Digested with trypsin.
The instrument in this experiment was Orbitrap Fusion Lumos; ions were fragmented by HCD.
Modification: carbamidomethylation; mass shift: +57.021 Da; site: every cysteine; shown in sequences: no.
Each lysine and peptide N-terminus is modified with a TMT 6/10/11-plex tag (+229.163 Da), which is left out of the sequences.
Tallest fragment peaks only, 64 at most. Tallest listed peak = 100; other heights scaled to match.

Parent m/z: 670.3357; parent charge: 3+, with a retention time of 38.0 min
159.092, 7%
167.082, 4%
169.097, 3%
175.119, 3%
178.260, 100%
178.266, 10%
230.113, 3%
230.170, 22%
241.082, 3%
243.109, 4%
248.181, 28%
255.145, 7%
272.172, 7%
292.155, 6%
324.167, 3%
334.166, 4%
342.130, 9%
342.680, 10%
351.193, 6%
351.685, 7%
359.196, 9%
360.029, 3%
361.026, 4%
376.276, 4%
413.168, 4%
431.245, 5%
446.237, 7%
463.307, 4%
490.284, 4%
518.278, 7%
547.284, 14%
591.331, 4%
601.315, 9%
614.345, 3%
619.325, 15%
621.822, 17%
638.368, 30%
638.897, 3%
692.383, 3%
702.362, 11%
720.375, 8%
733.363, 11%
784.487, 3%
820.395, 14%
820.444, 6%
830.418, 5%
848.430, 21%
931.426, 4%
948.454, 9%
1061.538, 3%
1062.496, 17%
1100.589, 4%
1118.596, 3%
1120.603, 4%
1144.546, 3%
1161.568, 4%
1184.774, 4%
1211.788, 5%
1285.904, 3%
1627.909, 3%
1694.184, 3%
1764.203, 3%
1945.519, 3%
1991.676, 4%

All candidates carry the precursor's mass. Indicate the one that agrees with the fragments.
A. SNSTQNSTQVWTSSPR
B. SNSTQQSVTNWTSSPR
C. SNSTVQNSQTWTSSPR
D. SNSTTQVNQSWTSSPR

D, namely SNSTTQVNQSWTSSPR. How many b and y ions does each candidate match? 10 for A, 10 for B, 8 for C and 15 for D.

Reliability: high
Fragment ions:
y1 175.119
y2 272.172
y4 446.237
y5 547.284
y6 733.363
y7 820.395
y8 948.454
y9 1062.496
y10 1161.568
b2 431.245
b3 518.278
b4 619.325
b5 720.375
b6 848.430
b8 1061.538
y2-17 255.145
y8-17 931.426
y10-17 1144.546
b4-18 601.315
b5-18 702.362
b6-18 830.418
a3 490.284
a4 591.331
a5 692.383
Imm-W 159.092
whole tag 230.170